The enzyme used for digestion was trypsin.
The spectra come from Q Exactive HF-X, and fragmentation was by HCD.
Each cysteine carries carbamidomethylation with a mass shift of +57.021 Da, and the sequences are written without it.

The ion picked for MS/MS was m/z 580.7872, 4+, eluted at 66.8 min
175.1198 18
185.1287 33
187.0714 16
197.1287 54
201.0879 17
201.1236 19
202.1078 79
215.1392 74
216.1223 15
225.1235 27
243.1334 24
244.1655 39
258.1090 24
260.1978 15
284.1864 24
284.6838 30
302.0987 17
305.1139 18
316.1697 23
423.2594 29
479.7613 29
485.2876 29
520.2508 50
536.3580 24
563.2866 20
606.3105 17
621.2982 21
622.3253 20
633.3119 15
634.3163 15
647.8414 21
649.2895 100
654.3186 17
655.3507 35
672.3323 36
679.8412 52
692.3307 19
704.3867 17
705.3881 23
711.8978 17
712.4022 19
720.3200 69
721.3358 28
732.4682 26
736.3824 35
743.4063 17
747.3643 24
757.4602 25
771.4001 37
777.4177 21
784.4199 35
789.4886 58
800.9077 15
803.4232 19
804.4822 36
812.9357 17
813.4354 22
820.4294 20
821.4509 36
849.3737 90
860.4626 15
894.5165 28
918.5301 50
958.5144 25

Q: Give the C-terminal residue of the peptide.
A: Arginine (R)

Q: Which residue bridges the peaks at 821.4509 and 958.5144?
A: The separation is 137.0635, consistent with histidine (H) at residue mass 137.0589.

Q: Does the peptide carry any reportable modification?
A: Yes: oxidation on M19.

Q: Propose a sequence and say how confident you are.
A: RFSEEAELDDAVHTALLTM(ox)R (almost certain, 99%)

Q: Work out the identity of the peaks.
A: {"y1": 175.12, "int(DDA)": 302.10, "y8^2": 479.76, "b4": 520.25, "a5": 621.30, "y11^2": 622.33, "b17^3": 633.31, "y12-64^2": 647.84, "b5": 649.29, "y12^2": 679.84, "y13-64^2": 704.39, "b6": 720.32, "y13^2": 736.38, "y7-64": 757.46, "y14^2": 800.91, "y7": 821.45, "b7": 849.37, "y8-64": 894.52, "y8": 958.51}
Likely co-fragmented peptide: ELEGPVLYLK [z=2] - b2 243.13, y2 260.20, y3 423.26, y6 732.47, y7 789.49, y8 918.53